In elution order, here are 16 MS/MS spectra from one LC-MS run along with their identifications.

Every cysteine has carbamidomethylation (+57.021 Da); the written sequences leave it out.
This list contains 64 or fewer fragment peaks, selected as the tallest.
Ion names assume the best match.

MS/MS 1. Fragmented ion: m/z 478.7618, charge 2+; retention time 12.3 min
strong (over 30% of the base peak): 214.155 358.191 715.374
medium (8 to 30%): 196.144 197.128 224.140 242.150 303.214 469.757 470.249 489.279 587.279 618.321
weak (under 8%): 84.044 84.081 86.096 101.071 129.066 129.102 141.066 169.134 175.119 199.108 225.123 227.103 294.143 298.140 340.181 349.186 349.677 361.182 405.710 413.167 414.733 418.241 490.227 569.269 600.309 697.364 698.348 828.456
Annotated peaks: imm(E-H2O) at 84.044; imm(K-NH3) at 84.081; imm(L/I) at 86.096; a1 at 101.071; y1-H2O at 129.102; int. PE-CO at 199.108; a2 at 214.155; b2-H2O at 224.140; b2-NH3 at 225.123; int. PE at 227.103; b2 at 242.150; int. PEA at 298.140; y2 at 303.214; y6-H2O++ at 349.186; y6-NH3++ at 349.677; y6++ at 358.191; b7++ at 405.710; int. PEAD at 413.167; y7++ at 414.733; y3 at 418.241; precursor-H2O++ at 469.757; precursor-NH3++ at 470.249; y4 at 489.279; int. PEADR at 569.269; y5-H2O at 600.309; y5 at 618.321; y6-H2O at 697.364; y6-NH3 at 698.348; y6 at 715.374; y7 at 828.456
Likeliest peptide: QLPEADRK (99%)
Mods: none
Measured neutral mass: 955.509 Da

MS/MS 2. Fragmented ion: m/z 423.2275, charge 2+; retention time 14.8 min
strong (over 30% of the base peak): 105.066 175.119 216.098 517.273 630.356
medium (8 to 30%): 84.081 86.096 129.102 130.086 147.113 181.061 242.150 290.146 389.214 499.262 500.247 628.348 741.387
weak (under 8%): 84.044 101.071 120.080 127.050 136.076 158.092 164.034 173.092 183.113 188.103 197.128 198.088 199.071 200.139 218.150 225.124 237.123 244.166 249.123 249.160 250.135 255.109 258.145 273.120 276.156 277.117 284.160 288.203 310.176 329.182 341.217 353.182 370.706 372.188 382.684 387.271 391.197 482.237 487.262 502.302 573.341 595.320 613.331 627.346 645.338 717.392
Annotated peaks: imm(Q-NH3) at 84.044; imm(L/I) at 86.096; imm(Q) at 101.071; y1-NH3 at 158.092; y1 at 175.119; a2 at 188.103; b2-H2O at 198.088; b2-NH3 at 199.071; b2 at 216.098; int. QI at 242.150; y4-H2O++ at 250.135; y2-NH3 at 273.120; y2 at 290.146; b3 at 329.182; int. IQV at 341.217; y6-H2O++ at 370.706; y3-NH3 at 372.188; y3 at 389.214; y4-H2O at 499.262; y4-NH3 at 500.247; y4 at 517.273; y5-NH3 at 613.331; y5 at 630.356; y6-NH3 at 741.387
Likeliest peptide: SQIQVDR (99%)
Mods: none
Measured neutral mass: 844.440 Da

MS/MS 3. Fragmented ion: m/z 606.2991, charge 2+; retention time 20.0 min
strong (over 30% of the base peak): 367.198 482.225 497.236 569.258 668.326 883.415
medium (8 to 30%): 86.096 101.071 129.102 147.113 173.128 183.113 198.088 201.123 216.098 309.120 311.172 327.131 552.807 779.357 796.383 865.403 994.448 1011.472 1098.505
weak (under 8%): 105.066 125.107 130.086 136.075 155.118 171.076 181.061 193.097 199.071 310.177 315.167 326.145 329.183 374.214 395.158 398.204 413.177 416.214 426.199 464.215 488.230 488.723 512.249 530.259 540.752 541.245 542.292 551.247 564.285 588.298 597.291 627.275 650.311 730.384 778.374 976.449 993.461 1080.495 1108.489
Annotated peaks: imm(L/I) at 86.096; a1 at 101.071; y1-H2O at 129.102; y1-NH3 at 130.086; y1 at 147.113; b2-H2O at 198.088; b2-NH3 at 199.071; y2-NH3 at 201.123; b2 at 216.098; y3-NH3 at 329.183; y4-NH3 at 416.214; precursor-H2O++ at 597.291; b7 at 779.357; b9-H2O at 976.449; b9 at 994.448
Likeliest peptide: QSSDFLTSQAK (90%)
Mods: none
Measured neutral mass: 1210.584 Da

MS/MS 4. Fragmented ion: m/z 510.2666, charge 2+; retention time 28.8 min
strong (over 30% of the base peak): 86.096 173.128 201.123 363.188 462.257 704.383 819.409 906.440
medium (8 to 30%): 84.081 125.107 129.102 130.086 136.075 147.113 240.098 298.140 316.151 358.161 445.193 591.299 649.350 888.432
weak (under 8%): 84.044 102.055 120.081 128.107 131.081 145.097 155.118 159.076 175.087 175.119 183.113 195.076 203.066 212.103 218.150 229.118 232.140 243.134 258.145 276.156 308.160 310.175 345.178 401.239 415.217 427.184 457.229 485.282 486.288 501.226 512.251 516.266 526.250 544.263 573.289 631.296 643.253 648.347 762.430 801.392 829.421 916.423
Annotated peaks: imm(E-H2O) at 84.044; imm(K-NH3) at 84.081; imm(L/I) at 86.096; imm(E) at 102.055; y1-H2O at 129.102; y1-NH3 at 130.086; y1 at 147.113; a2 at 173.128; b2-H2O at 183.113; b2 at 201.123; int. SD at 203.066; int. DL at 229.118; int. LE at 243.134; y2-H2O at 258.145; y2 at 276.156; b3-H2O at 298.140; b3 at 316.151; y3-H2O at 345.178; int. DLE at 358.161; y3 at 363.188; int. SDLE at 445.193; int. DLEV at 457.229; y4 at 462.257; y5-H2O at 573.289; y5 at 591.299; y6 at 704.383; y7-H2O at 801.392; y7 at 819.409; y8-H2O at 888.432; y8 at 906.440
Likeliest peptide: LSDLEVSEK (99%)
Mods: none
Measured neutral mass: 1018.519 Da

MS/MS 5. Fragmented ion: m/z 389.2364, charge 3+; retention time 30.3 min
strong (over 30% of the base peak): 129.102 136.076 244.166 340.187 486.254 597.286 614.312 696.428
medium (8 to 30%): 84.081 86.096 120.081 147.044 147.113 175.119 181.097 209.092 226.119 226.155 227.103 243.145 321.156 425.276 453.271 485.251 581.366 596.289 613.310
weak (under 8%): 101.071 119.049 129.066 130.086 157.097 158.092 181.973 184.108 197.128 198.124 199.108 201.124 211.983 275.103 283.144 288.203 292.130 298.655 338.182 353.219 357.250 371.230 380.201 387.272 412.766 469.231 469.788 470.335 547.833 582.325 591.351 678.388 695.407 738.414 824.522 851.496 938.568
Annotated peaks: imm(K-NH3) at 84.081; imm(L/I) at 86.096; a2 at 101.071; b2 at 129.066; y1-H2O at 129.102; y1-NH3 at 130.086; y1 at 147.113; y2-H2O at 226.155; y2 at 244.166; int. PEL at 340.187; y3 at 357.250; y7++ at 412.766; int. PELL at 453.271; y8++ at 469.788; y4 at 470.335; y10++ at 547.833; y5-H2O at 581.366; y6 at 696.428; y7 at 824.522; y8 at 938.568
Likeliest peptide: AGVNKPELLPK (99%)
Mods: none
Measured neutral mass: 1164.687 Da

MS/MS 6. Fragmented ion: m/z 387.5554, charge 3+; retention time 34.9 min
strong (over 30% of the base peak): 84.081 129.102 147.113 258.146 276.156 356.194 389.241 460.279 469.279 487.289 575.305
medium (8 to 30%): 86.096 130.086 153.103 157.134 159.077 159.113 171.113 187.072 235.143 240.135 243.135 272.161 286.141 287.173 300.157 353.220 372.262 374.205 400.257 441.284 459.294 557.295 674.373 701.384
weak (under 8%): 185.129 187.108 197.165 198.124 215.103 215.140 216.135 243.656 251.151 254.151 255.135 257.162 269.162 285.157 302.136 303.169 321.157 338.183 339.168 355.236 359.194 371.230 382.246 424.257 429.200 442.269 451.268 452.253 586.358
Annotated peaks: imm(K-NH3) at 84.081; imm(L/I) at 86.096; y1-H2O at 129.102; y1-NH3 at 130.086; y1 at 147.113; int. AL-CO at 157.134; int. SA at 159.077; int. SV-CO at 159.113; int. AL at 185.129; int. DA at 187.072; int. SV at 187.108; b2-H2O at 198.124; int. VD at 215.103; int. LE-CO at 215.140; b2 at 216.135; b5-H2O++ at 235.143; int. LE at 243.135; int. SAL-H2O at 254.151; y2-H2O at 258.146; b3-H2O at 269.162; int. SAL at 272.161; y2 at 276.156; int. VDA at 286.141; b3 at 287.173; int. DAL at 300.157; int. SVD at 302.136; int. SALS at 359.194; y3-H2O at 371.230; a4 at 372.262; b4-H2O at 382.246; y3 at 389.241; b4 at 400.257; int. DALE at 429.200; y4-H2O at 442.269; a5 at 459.294; y4 at 460.279; b5-H2O at 469.279; b5 at 487.289; y5-H2O at 557.295; y5 at 575.305; b6 at 586.358; y6 at 674.373; b7 at 701.384
Likeliest peptide: KSALSVDALEK (99%)
Mods: none
Measured neutral mass: 1159.644 Da

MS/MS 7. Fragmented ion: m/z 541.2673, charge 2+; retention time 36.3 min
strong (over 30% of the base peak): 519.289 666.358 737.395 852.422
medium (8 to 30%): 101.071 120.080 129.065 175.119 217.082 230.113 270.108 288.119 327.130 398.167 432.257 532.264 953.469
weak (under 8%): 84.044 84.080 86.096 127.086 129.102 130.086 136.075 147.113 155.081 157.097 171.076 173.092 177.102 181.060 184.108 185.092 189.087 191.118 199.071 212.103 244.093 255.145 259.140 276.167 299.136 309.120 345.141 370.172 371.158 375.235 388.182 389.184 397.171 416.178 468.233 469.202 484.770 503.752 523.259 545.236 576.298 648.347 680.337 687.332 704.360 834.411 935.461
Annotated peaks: a2 at 101.071; imm(F) at 120.080; b2 at 129.065; int. GV-CO at 129.102; int. AT-H2O at 155.081; int. GV at 157.097; int. AT at 173.092; y1 at 175.119; int. TD-CO at 189.087; int. TD-H2O at 199.071; b3-H2O at 212.103; int. TD at 217.082; b3 at 230.113; y2-NH3 at 259.140; int. ATD-H2O at 270.108; y2 at 276.167; int. ATD at 288.119; b4-H2O at 327.130; b4 at 345.141; y3 at 375.235; a5 at 388.182; b5-H2O at 398.167; b5 at 416.178; y4 at 432.257; y9-H2O++ at 468.233; y10-H2O++ at 503.752; y5 at 519.289; precursor-H2O++ at 532.264; b6-H2O at 545.236; y6-H2O at 648.347; y6 at 666.358; y7 at 737.395; y8-H2O at 834.411; y8 at 852.422; y9-H2O at 935.461; y9 at 953.469
Likeliest peptide: GATDAFSGVTR (99%)
Mods: none
Measured neutral mass: 1080.520 Da

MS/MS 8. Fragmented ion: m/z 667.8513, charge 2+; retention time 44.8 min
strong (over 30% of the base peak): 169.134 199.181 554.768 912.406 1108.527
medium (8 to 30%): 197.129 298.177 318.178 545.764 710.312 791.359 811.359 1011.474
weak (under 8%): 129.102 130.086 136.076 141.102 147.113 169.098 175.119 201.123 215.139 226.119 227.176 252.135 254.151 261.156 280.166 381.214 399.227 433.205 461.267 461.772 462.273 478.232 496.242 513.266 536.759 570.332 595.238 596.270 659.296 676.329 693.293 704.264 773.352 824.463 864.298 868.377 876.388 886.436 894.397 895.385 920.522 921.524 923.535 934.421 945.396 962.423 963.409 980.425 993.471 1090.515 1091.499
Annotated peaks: y1-H2O at 129.102; y1-NH3 at 130.086; imm(Y) at 136.076; y1 at 147.113; int. PV-CO at 169.134; int. PV at 197.129; a2 at 199.181; int. VT at 201.123; b2 at 227.176; y2 at 261.156; int. PVT-H2O at 280.166; int. PVT at 298.177; y3 at 318.178; int. PVTT at 399.227; y4 at 433.205; int. PVTTN at 513.266; y10-H2O++ at 545.764; y10++ at 554.768; y5 at 596.270; int. PVTTNY at 676.329; y6 at 710.312; y7 at 811.359; y8-H2O at 894.397; y8-NH3 at 895.385; y8 at 912.406; y9-H2O at 993.471; y9 at 1011.474; y10-H2O at 1090.515; y10-NH3 at 1091.499; y10 at 1108.527
Likeliest peptide: LIPVTTNYDGNK (99%)
Mods: none
Measured neutral mass: 1333.688 Da

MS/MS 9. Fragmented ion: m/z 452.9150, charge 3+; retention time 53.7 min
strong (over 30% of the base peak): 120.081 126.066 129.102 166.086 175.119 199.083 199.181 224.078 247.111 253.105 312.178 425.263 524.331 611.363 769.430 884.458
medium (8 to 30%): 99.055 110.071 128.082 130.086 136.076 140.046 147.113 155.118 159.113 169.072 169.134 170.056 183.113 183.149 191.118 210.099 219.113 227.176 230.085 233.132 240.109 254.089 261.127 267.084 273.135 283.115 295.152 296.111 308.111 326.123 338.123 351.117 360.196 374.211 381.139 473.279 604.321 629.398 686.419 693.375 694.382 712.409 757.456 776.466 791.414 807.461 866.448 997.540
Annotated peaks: imm(H) at 110.071; y1 at 175.119; b2-CH4SO at 183.113; a2 at 219.113; b2 at 247.111; y2-NH3 at 295.152; y2 at 312.178; b3 at 360.196; int. M[+15.9949]LI at 374.211; y3 at 425.263; b4 at 473.279; y4 at 524.331; y5 at 611.363; y6 at 712.409; y7 at 769.430; y8-H2O at 866.448; y8 at 884.458; y9 at 997.540
Likeliest peptide: VM[+15.9949]LIDGTSVIHR (99%)
Mods: oxidation on M2
Measured neutral mass: 1355.723 Da

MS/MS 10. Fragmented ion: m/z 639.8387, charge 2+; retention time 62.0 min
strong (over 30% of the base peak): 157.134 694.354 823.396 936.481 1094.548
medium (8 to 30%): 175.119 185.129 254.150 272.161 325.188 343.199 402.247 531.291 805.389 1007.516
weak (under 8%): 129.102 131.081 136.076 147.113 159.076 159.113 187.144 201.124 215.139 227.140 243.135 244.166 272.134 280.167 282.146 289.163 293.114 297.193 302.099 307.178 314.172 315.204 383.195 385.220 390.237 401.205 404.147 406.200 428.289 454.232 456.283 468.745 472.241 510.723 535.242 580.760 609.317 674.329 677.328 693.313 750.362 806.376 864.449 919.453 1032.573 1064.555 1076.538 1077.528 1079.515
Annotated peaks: int. SA-CO at 131.081; imm(Y) at 136.076; a2 at 157.134; int. SA at 159.076; y1 at 175.119; b2 at 185.129; int. IS at 201.124; int. IE-CO at 215.139; int. IE at 243.135; a3 at 244.166; b3-H2O at 254.150; y2-NH3 at 272.134; b3 at 272.161; y2 at 289.163; int. EY at 293.114; int. AIE at 314.172; a4 at 315.204; b4-H2O at 325.188; b4 at 343.199; y3-NH3 at 385.220; int. SAIE at 401.205; y3 at 402.247; int. IEY at 406.200; a5 at 428.289; b5 at 456.283; y7++ at 468.745; y4 at 531.291; int. IEYE at 535.242; y5-NH3 at 677.328; y5 at 694.354; y6-H2O at 805.389; y6-NH3 at 806.376; y6 at 823.396; y7-NH3 at 919.453; y7 at 936.481; y8 at 1007.516; y9-H2O at 1076.538; y9-NH3 at 1077.528; y9 at 1094.548
Likeliest peptide: AISAIEYELNR (99%)
Mods: none
Measured neutral mass: 1277.663 Da

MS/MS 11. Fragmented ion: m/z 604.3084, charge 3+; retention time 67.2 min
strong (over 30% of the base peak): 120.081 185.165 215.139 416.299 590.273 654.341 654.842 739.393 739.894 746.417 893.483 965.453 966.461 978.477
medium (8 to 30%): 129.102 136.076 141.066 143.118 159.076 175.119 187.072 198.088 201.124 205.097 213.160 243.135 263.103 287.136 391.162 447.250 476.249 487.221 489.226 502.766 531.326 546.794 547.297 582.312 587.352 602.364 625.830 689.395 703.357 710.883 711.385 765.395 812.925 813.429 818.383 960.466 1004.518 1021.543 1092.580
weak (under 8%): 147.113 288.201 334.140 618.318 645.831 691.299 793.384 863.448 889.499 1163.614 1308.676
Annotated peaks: imm(F) at 120.081; y1-H2O at 129.102; y1 at 147.113; a2 at 159.076; b2 at 187.072; int. FG at 205.097; int. GSAA at 287.136; b3 at 334.140; b4 at 391.162; y3 at 416.299; y8++ at 447.250; y9-NH3++ at 502.766; y4 at 531.326; y10++ at 546.794; y10++ iso1 at 547.297; y11++ at 582.312; y5 at 602.364; y12++ at 625.830; y13-NH3++ at 645.831; y13++ at 654.341; y13++ iso1 at 654.842; y6 at 689.395; y14++ at 710.883; y14++ iso1 at 711.385; y15++ at 739.393; y15++ iso1 at 739.894; y7 at 746.417; y16++ at 812.925; y16++ iso1 at 813.429; y8 at 893.483; y9-NH3 at 1004.518; y9 at 1021.543; y10 at 1092.580; y11 at 1163.614
Likeliest peptide: GEFGIGSAAQFGSADLRK (99%)
Mods: none
Measured neutral mass: 1809.903 Da

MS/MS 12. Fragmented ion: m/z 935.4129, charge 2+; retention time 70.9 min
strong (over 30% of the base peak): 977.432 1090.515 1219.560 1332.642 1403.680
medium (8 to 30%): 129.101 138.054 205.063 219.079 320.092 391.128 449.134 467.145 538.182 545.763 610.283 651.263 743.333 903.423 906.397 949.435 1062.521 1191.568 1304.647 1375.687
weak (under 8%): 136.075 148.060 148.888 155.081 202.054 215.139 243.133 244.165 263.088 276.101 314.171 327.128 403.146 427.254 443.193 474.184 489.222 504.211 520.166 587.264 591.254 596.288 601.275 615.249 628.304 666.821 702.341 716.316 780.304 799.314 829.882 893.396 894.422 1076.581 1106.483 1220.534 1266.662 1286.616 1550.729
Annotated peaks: imm(Y) at 136.075; y1 at 148.060; int. M[+15.9949]G at 205.063; int. LE-CO at 215.139; int. AM[+15.9949] at 219.079; int. LE at 243.133; y2 at 263.088; int. AM[+15.9949]G at 276.101; int. ALE at 314.171; int. M[+15.9949]GD at 320.092; int. AM[+15.9949]GD at 391.128; y4-CH4SO at 403.146; int. ALEL at 427.254; y4-H2O at 449.134; y4 at 467.145; y5-CH4SO at 474.184; b9++ at 489.222; y5-H2O at 520.166; y5 at 538.182; b10++ at 545.763; y6-CH4SO at 587.264; b11-H2O++ at 601.275; b11++ at 610.283; b6 at 628.304; y6 at 651.263; b12++ at 666.821; b13++ at 702.341; b7 at 743.333; y7 at 780.304; y8 at 893.396; b8 at 906.397; a9 at 949.435; b9 at 977.432; a10 at 1062.521; b10 at 1090.515; a11 at 1191.568; b11 at 1219.560; a12 at 1304.647; b12 at 1332.642; a13 at 1375.687; b13 at 1403.680; b14 at 1550.729
Likeliest peptide: GAVERDDYALELAM[+15.9949]GDE (99%)
Mods: oxidation on M14
Measured neutral mass: 1868.811 Da

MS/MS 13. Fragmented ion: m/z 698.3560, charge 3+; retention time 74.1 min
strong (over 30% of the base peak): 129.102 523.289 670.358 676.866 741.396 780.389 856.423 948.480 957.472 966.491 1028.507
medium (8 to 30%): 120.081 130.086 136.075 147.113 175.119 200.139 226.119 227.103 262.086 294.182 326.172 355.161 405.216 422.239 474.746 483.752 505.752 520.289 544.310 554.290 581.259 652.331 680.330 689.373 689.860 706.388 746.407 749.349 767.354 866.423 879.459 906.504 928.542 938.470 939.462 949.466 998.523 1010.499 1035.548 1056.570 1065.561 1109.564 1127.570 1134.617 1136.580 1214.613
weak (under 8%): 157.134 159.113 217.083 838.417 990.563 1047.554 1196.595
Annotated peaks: imm(F) at 120.081; y1-H2O at 129.102; y1-NH3 at 130.086; y1 at 147.113; b2 at 200.139; int. TD at 217.083; int. PQ at 226.119; int. EP at 227.103; y2 at 294.182; int. PEV at 326.172; int. PQE at 355.161; y3-NH3 at 405.216; y3 at 422.239; b9-H2O++ at 474.746; b9++ at 483.752; y9-H2O++ at 505.752; y4 at 523.289; b5 at 554.290; int. PQEPE at 581.259; y5 at 670.358; int. PQEPEV at 680.330; y6 at 741.396; b7 at 780.389; y7-H2O at 838.417; y7 at 856.423; b8 at 879.459; y17-H2O++ at 938.470; y8-H2O at 939.462; b9-H2O at 948.480; b9-NH3 at 949.466; y8 at 957.472; b9 at 966.491; y9-H2O at 1010.499; y9 at 1028.507; b10-H2O at 1047.554; b10 at 1065.561; y10-H2O at 1109.564; y10 at 1127.570; y11-H2O at 1196.595; y11 at 1214.613
Likeliest peptide: AKPQEPEVSVATDAFTQFK (99%)
Mods: none
Measured neutral mass: 2092.046 Da

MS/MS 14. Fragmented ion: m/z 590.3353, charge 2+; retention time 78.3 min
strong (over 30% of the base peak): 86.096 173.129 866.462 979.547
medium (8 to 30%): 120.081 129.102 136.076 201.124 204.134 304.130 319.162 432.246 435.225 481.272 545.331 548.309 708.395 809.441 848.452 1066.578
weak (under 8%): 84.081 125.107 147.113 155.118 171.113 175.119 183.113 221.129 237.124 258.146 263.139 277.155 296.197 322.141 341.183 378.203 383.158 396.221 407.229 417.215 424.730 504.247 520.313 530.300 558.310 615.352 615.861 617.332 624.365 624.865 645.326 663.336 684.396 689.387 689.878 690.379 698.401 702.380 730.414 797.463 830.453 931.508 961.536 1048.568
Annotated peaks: imm(K-NH3) at 84.081; imm(L/I) at 86.096; y1-H2O at 129.102; imm(Y) at 136.076; y1 at 147.113; int. IG at 171.113; a2 at 173.129; b2-H2O at 183.113; b2 at 201.124; y2 at 204.134; int. SIG at 258.146; int. YL at 277.155; b3-H2O at 296.197; int. GTY-H2O at 304.130; y3 at 319.162; int. GTY at 322.141; int. TYL at 378.203; y7-H2O++ at 396.221; y8-H2O++ at 424.730; y4 at 432.246; int. IGTY at 435.225; y9-H2O++ at 481.272; y5 at 545.331; b6-H2O at 617.332; y6-H2O at 690.379; y6 at 708.395; b7-H2O at 730.414; y7 at 809.441; y8-H2O at 848.452; y8 at 866.462; y9-H2O at 961.536; y9 at 979.547; y10-H2O at 1048.568; y10 at 1066.578
Likeliest peptide: LSIGTYLIDGK (99%)
Mods: none
Measured neutral mass: 1178.656 Da

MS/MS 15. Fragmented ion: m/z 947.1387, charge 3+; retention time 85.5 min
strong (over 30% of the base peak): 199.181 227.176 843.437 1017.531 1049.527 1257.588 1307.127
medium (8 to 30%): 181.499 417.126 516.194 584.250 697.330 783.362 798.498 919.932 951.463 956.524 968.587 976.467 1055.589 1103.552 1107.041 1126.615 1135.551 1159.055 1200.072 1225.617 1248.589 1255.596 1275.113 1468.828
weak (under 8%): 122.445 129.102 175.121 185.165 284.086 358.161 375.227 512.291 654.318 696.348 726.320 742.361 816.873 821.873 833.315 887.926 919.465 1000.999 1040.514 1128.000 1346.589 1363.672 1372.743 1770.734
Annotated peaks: y1-H2O at 129.102; a2 at 199.181; b2 at 227.176; y3 at 375.227; int. DEGD at 417.126; y4 at 512.291; int. PSFHD at 584.250; int. PSFHDI at 697.330; b7 at 742.361; y7 at 843.437; y17-CH4SO++ at 919.465; y17++ at 951.463; y8 at 956.524; y18++ at 1000.999; y19-CH4SO++ at 1017.531; y19-H2O++ at 1040.514; y19++ at 1049.527; y9 at 1055.589; y21-CH4SO++ at 1103.552; y20++ at 1107.041; y10 at 1126.615; y21++ at 1135.551; y22++ at 1200.072; y23-H2O++ at 1248.589; y23++ at 1257.588; y24-CH4SO++ at 1275.113; y24++ at 1307.127; y25++ at 1363.672; y12 at 1372.743
Likeliest peptide: LLVDEGDPVGYGDHM[+15.9949]VAVLPSFHDIK (99%)
Mods: oxidation on M15
Measured neutral mass: 2838.394 Da

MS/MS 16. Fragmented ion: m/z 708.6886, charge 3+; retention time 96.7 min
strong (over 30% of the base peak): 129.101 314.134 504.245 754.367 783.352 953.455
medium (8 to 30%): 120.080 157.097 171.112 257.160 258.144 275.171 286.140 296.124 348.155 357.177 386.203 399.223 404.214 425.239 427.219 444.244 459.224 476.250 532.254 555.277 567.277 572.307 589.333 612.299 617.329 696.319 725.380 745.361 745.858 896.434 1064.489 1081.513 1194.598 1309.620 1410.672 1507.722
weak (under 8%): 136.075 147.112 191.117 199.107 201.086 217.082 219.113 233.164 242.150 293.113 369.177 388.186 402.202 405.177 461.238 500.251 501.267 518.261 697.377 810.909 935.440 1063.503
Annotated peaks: imm(F) at 120.080; a2 at 129.101; imm(Y) at 136.075; y1 at 147.112; b2 at 157.097; int. GL at 171.112; int. AF-CO at 191.117; int. PT at 199.107; int. EA at 201.086; int. TD at 217.082; int. AF at 219.113; int. LQ at 242.150; y2-H2O at 257.160; a3 at 258.144; y2 at 275.171; b3 at 286.140; int. EY at 293.113; int. PTD-H2O at 296.124; int. PTD at 314.134; int. EAF at 348.155; b4 at 357.177; y3-H2O at 386.203; y3 at 404.214; int. IPTD at 427.219; int. EAFI at 461.238; a5 at 476.250; b5 at 504.245; y9-H2O++ at 532.254; int. PTDLQ at 555.277; y4 at 567.277; a6 at 589.333; int. PTDLQG at 612.299; b6 at 617.329; y5 at 696.319; y13-H2O++ at 745.361; y13-NH3++ at 745.858; y13++ at 754.367; y6 at 783.352; y14++ at 810.909; y7 at 896.434; y8-H2O at 935.440; y8 at 953.455; y9-H2O at 1063.503; y9-NH3 at 1064.489; y9 at 1081.513; y10 at 1194.598; y11 at 1309.620; y12 at 1410.672; y13 at 1507.722
Likeliest peptide: GVEAFIPTDLQGLSEYEQK (99%)
Mods: none
Measured neutral mass: 2123.044 Da

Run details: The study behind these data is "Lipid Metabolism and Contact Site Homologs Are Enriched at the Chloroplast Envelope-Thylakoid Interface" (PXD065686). The biological source of the sample is Lathyrus oleraceus. Recorded for this sample: material: chloroplast membrane fraction; extract: sucrose gradient membrane fraction, in-gel tryptic digest. The digestion used trypsin. Acquisition instrument: Orbitrap Eclipse.